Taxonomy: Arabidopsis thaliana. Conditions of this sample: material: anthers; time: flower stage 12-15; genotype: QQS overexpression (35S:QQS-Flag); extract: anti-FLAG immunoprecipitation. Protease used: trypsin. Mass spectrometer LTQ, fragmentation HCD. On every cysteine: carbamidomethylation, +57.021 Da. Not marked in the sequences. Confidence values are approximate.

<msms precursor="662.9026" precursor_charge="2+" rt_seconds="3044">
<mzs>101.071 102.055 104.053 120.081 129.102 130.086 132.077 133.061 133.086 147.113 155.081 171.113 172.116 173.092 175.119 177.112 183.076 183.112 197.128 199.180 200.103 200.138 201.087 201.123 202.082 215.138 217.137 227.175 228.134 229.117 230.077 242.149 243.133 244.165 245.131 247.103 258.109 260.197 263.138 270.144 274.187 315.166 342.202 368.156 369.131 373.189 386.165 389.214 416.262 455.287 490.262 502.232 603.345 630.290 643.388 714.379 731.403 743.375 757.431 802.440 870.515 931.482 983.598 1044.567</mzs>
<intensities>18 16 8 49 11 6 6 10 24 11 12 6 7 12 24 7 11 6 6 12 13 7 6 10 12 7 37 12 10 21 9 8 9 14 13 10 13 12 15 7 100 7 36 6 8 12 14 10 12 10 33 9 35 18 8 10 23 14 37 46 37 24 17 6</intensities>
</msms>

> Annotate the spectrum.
[(175.12, "y1"), (416.26, "y4"), (643.39, "y6"), (757.43, "y7"), (870.52, "y8"), (983.60, "y9"), (229.12, "b2"), (342.20, "b3"), (455.29, "b4"), (201.12, "a2"), (242.15, "internal-LGA")]

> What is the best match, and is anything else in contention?
LDILINNLGAIR - 0.99

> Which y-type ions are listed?
y1, y4, y6, y7, y8 and y9.

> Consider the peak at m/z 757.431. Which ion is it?
It is y7 at m/z 757.431: the last 7 residues (NNLGAIR), charge 1+.

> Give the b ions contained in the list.
b2, b3 and b4.

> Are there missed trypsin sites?
Zero missed sites.